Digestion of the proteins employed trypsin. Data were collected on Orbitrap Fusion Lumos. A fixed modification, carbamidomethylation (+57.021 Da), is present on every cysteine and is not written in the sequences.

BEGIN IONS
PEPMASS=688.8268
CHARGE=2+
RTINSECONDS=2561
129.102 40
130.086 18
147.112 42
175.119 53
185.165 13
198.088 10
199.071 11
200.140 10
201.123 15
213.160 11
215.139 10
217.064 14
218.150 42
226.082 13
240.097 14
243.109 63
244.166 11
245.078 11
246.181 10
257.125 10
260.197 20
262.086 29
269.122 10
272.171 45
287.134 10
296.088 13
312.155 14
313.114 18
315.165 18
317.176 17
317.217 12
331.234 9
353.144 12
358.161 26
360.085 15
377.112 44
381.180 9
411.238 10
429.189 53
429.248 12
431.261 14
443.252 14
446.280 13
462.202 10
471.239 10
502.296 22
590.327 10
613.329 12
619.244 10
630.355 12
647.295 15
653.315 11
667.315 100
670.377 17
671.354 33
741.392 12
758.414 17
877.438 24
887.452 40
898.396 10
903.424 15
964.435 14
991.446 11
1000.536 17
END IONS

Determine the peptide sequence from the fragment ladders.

The precursor sits at m/z 688.8268 with charge 2+, so the neutral mass is 1375.639 Da.

y series from the C-terminal end, starting value H2O + H+ (19.018):
y1 147.112: +128.094 = K
y2 218.150: +71.038 = A
y3 317.217: +99.067 = V
y4 431.261: +114.044 = N
y5 502.296: +71.035 = A
y6 630.355: +128.059 = Q
y7 758.414: +128.059 = Q
y8 887.452: +129.038 = E
y9 1000.536: +113.084 = L/I
What remains between the final y ion and the whole peptide (MH+)? 376.11 = a gap of unknown composition

The b series is read from the N-terminus and starts from a proton (1.007):
b2 262.086: +261.079 = a gap consistent with C(+57.02) + T, or M(+15.99) + N
b3 377.112: +115.026 = D
b5 619.244: +242.132 = a gap consistent with E + L/I, or K + N

So far the sequence reads <261.079>DLEQQANVAK, with masses in place of the unread parts. Leu and Ile weigh the same, so both are written L.

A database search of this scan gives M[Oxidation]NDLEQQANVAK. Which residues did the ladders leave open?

M[Oxidation]N accounts for the 261.079 gap (calc. 261.078).
Peptide mass: 1375.640 Da (calculated).

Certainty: near certain, 99%
Identified fragments: 129.10: y1-H2O, 130.09: y1-NH3, 147.11: y1, 198.09: b2-CH4SO, 200.14: y2-H2O, 201.12: y2-NH3, 218.15: y2, 262.09: b2, 313.11: b3-CH4SO, 317.22: y3, 358.16: int DLE, 360.09: b3-NH3, 377.11: b3, 431.26: y4, 502.30: y5, 613.33: y6-NH3, 619.24: b5, 630.36: y6, 741.39: y7-NH3, 758.41: y7, 887.45: y8, 1000.54: y9